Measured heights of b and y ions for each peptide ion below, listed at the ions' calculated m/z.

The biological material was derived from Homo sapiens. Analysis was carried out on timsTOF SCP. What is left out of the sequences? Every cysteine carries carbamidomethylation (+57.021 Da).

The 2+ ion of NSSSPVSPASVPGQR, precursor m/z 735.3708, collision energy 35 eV
> 289.114 | 92 "b(3)"
> 376.146 | 95 "b(4)"
> 457.252 | 71 "y(4)"
> 473.199 | 98 "b(5)"
> 572.267 | 33 "b(6)"
> 643.352 | 57 "y(6)"
> 659.299 | 60 "b(7)"
> 714.389 | 95 "y(7)"
> 756.352 | 33 "b(8)"
> 811.442 | 100 "y(8)"
> 827.389 | 66 "b(9)"
> 898.474 | 71 "y(9)"
> 997.543 | 20 "y(10)"
> 1013.490 | 98 "b(11)"
> 1094.595 | 80 "y(11)"
> 1181.627 | 68 "y(12)"
> 1268.659 | 40 "y(13)"

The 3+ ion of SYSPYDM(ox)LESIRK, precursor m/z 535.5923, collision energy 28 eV
> 251.103 | 36 "b(2)"
> 338.135 | 39 "b(3)"
> 373.232 | 52 "y(6)^2+"
> 416.298 | 37 "y(3)"
> 446.750 | 9 "y(7)^2+"
> 503.330 | 40 "y(4)"
> 504.263 | 61 "y(8)^2+"
> 585.795 | 36 "y(9)^2+"
> 632.373 | 27 "y(5)"
> 634.321 | 100 "y(10)^2+"
> 677.837 | 65 "y(11)^2+"
> 729.832 | 9 "b(12)^2+"
> 745.457 | 26 "y(6)"
> 759.369 | 26 "y(12)^2+"
> 1170.582 | 30 "y(9)"

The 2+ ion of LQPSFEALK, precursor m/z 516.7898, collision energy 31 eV
> 331.234 | 65 "y(3)"
> 460.277 | 70 "y(4)"
> 694.377 | 100 "y(6)"
> 791.430 | 59 "y(7)"
> 919.488 | 47 "y(8)"

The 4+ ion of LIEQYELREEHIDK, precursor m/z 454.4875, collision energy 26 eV
> 227.175 | 28 "b(2)"
> 262.140 | 59 "y(2)"
> 375.224 | 56 "y(3)"
> 463.738 | 33 "y(7)^2+"
> 512.283 | 78 "y(4)"
> 520.280 | 100 "y(8)^2+"
> 584.801 | 87 "y(9)^2+"
> 641.325 | 21 "y(5)"
> 666.333 | 76 "y(10)^2+"
> 730.362 | 53 "y(11)^2+"
> 770.368 | 32 "y(6)"
> 794.884 | 49 "y(12)^2+"
> 926.469 | 21 "y(7)"
> 1039.553 | 29 "y(8)"

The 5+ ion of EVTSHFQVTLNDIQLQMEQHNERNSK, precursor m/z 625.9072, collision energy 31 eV
> 330.166 | 77 "b(3)"
> 504.289 | 64 "y(4)"
> 633.331 | 78 "y(5)"
> 636.791 | 87 "y(10)^2+"
> 701.325 | 40 "b(6)"
> 757.362 | 90 "y(12)^2+"
> 821.392 | 100 "y(13)^2+"
> 829.384 | 79 "b(7)"
> 927.473 | 43 "b(16)^2+"
> 928.452 | 38 "b(8)"
> 1029.500 | 53 "b(9)"

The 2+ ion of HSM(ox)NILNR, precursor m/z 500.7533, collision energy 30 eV
> 225.098 | 73 "b(2)"
> 372.134 | 100 "b(3)"
> 402.246 | 91 "y(3)"
> 486.177 | 42 "b(4)"
> 515.330 | 60 "y(4)"
> 599.261 | 34 "b(5)"
> 629.373 | 76 "y(5)"
> 776.408 | 40 "y(6)"
> 863.440 | 67 "y(7)"